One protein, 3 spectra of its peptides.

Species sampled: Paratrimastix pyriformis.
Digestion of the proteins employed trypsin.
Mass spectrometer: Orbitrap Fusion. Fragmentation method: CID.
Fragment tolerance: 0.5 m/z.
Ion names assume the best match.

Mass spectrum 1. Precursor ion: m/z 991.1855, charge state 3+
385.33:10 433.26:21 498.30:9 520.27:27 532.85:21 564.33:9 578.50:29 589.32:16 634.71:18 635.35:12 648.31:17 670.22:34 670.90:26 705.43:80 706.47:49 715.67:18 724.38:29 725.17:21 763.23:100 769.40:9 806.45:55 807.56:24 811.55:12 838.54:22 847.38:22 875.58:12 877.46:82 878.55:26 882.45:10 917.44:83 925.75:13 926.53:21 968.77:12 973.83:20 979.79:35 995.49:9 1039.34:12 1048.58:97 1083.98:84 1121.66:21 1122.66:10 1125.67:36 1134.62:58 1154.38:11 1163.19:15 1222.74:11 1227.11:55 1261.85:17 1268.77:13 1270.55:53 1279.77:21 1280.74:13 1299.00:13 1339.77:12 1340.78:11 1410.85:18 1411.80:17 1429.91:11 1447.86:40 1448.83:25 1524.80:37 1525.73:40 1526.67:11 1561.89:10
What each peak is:
385.33: b5^2
433.26: y2
498.30: b7^2
520.27: y3
578.50: b8^2
648.31: y4
670.22: b10^2
705.43: y5
724.38: y13^2
763.23: b12^2
769.40: b5
806.45: y6
807.56: y6 isotope
811.55: b13^2
875.58: b15^2
877.46: y7
878.55: y7 isotope
882.45: b6
995.49: b7
1083.98: b19^2
1121.66: y9
1122.66: y9 isotope
1222.74: y10
1227.11: b22^2
1268.77: b9
1270.55: b23^2
1279.77: y11
1280.74: y11 isotope
1299.00: b24^2
1339.77: b10
1340.78: b10 isotope
1410.85: b11
1411.80: b11 isotope
1447.86: y13
1448.83: y13 isotope
1524.80: b12
1525.73: b12 isotope
1561.89: y14
Best candidate: (tmt)-AHTDDILC(cam)LAANPAGTMIATGQSGK(tmt) - confident, 99%

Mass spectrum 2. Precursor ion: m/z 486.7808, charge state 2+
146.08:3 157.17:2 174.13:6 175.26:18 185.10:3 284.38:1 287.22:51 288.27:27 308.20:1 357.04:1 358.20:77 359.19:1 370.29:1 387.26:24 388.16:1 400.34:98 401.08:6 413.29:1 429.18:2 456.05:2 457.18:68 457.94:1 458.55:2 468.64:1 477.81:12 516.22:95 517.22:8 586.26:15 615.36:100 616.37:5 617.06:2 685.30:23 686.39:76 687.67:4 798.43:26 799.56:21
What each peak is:
146.08: a1
157.17: y1-18
174.13: b1
175.26: y1
287.22: b2
358.20: b3
359.19: b3 isotope
387.26: y3
388.16: y3 isotope
400.34: y7^2
429.18: a4
457.18: b4
477.81: precursor-18^2
516.22: y4
517.22: y4 isotope
586.26: b5
615.36: y5
616.37: y5 isotope
685.30: b6
686.39: y6
798.43: b7
Best candidate: (ac)-MLAVEVLR - confident, 99%

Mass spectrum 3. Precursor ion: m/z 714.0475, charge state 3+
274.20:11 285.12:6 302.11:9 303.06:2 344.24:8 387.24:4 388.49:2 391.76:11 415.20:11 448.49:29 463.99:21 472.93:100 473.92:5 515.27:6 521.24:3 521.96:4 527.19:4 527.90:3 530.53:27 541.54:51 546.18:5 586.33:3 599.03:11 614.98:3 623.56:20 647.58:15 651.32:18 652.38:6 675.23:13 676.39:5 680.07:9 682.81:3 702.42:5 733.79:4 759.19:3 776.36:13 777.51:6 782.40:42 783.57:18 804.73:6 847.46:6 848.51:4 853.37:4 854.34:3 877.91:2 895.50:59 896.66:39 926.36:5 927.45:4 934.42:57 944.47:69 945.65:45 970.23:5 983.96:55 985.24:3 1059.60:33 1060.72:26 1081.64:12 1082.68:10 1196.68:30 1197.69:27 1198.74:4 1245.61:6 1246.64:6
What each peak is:
274.20: y2
344.24: b1
387.24: y3
391.76: b5^2
448.49: b6^2
472.93: y8^2
515.27: y4
530.53: y9^2
599.03: b8^2
623.56: y10^2
647.58: b9^2
651.32: b4
652.38: b4 isotope
675.23: y5
676.39: y5 isotope
680.07: y11^2
682.81: b10^2
776.36: y6
777.51: y6 isotope
782.40: b5
783.57: b5 isotope
847.46: y7
848.51: y7 isotope
895.50: b6
896.66: b6 isotope
934.42: b14^2
944.47: y8
945.65: y8 isotope
983.96: b15^2
1059.60: y9
1060.72: y9 isotope
1081.64: b7
1082.68: b7 isotope
1196.68: b8
1197.69: b8 isotope
1245.61: y10
Best candidate: (tmt)-NPPIMLWDPATC(cam)QLVR - confident, 99%

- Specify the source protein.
  Microtubule-associated protein (PAPYR_3485, A0ABQ8USV7).

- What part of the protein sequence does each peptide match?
  MLAVEVLR (1-8), AHTDDILCLAANPAGTMIATGQSGK (230-254), NPPIMLWDPATCQLVR (255-270).

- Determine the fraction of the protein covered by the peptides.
  In residues: 49 of 841, or 6%.